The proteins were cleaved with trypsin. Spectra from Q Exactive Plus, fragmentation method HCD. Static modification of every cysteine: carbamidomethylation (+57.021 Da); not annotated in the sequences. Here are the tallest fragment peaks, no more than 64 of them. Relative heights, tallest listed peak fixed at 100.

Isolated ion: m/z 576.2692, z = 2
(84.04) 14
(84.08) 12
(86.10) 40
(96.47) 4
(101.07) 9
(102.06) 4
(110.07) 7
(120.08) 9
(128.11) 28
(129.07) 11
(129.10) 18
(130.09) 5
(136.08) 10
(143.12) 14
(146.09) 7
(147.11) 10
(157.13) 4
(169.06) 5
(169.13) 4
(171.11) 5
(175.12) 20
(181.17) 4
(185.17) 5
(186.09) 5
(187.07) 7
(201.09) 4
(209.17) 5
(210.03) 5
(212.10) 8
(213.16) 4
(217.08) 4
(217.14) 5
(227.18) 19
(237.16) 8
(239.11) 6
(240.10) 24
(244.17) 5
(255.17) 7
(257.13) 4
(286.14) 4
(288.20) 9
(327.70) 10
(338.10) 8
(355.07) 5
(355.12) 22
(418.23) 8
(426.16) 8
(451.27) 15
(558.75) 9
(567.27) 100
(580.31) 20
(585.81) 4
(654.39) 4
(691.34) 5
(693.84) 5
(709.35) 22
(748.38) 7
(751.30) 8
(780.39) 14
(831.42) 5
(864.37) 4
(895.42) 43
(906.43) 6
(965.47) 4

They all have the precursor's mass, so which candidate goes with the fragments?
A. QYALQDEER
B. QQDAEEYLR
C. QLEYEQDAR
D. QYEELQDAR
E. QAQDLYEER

QQDAEEYLR, labeled B. Matches among the b and y ions: 1 for A, 8 for B, 1 for C, 1 for D and 2 for E.

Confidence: very strong, 99%
Peak assignments:
  84.04 E-H2O immonium
  86.10 L/I immonium
  101.07 a1
  102.06 E immonium
  136.08 Y immonium
  175.12 y1
  187.07 int DA
  201.09 int AE
  239.11 b2-H2O
  240.10 b2-NH3
  257.13 b2
  288.20 y2
  355.12 b3-NH3
  426.16 b4-NH3
  451.27 y3
  567.27 parent-H2O²⁺
  580.31 y4
  691.34 y5-H2O
  709.35 y5
  780.39 y6
  895.42 y7